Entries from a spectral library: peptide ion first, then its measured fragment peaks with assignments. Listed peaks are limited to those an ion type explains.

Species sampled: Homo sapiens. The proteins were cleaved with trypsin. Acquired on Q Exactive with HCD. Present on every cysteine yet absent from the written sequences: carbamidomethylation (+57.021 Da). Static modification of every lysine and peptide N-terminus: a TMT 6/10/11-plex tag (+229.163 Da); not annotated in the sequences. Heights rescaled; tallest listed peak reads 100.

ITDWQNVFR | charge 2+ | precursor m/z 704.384
101.0711;5.7(imm. Q) 120.0809;17.4(imm. F) 158.0925;10.3(y1-NH3) 159.0918;19.7(imm. W) 175.1191;52.8(y1) 230.1705;78.5(whole tag) 243.1089;5.5(int. QN) 305.1613;14.2(y2-NH3) 315.1457;8.6(int. WQ) 315.2599;23.6(a1)
322.1878;9.3(y2) 343.2551;20.7(b1) 421.2562;7.2(y3) 444.3030;11.4(b2) 518.2725;10.2(y4-NH3) 535.2996;4.5(y4) 559.3303;74.8(b3) 663.3572;4.9(y5) 717.4146;5.3(a4) 745.4105;20.1(b4)
832.4085;5.9(y6-NH3) 849.4381;100.0(y6) 873.4692;22.8(b5) 959.5153;5.3(a6) 964.4646;10.2(y7) 987.5115;30.8(b6) 1065.5121;33.3(y8) 1086.5804;8.0(b7)
Posterior probability: 99%